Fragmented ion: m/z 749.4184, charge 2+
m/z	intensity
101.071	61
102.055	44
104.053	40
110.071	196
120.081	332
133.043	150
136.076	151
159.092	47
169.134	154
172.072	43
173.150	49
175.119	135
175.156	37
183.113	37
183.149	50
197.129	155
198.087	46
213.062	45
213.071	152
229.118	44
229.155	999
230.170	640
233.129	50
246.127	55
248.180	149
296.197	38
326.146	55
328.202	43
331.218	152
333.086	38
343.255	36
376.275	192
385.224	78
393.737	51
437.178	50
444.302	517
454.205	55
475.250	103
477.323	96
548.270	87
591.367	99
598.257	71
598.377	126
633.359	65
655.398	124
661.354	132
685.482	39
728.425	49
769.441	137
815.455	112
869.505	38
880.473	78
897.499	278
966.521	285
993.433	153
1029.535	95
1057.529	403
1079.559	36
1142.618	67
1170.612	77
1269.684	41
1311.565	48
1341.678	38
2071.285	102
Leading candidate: [+229.1629]-TLPGGNQC[+57.0215]IVPI, firm, 99%
Bonds covered: 9 of 11 | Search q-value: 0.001 | Peptide ends: one end was not made by the enzyme | Residues the ladder does not order: P3-G4, P11-I12
Fragment assignments: 229.155: y2 +PI | 331.218: b1 +[+229.1629]-T | 444.302: b2 +L | 598.377: b4 +PG | 655.398: b5 +G | 769.441: b6 +N | 897.499: b7 +Q | 1057.529: b8 +C[+57.0215] | 1170.612: b9 +I | 1269.684: b10 +V | 880.473: b7-NH3 | 869.505: a7 | 1029.535: a8 | 1142.618: a9 | 326.146: internal PGGN | 454.205: internal PGGNQ | 101.071: immonium Q | 133.043: immonium C(cam) | 230.170: whole tag

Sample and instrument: organism=Homo sapiens. Proteolysis: trypsin. Instrument of acquisition: Q Exactive HF-X. Processing: isotope clusters collapsed and converted to charge 1; other peaks left as measured.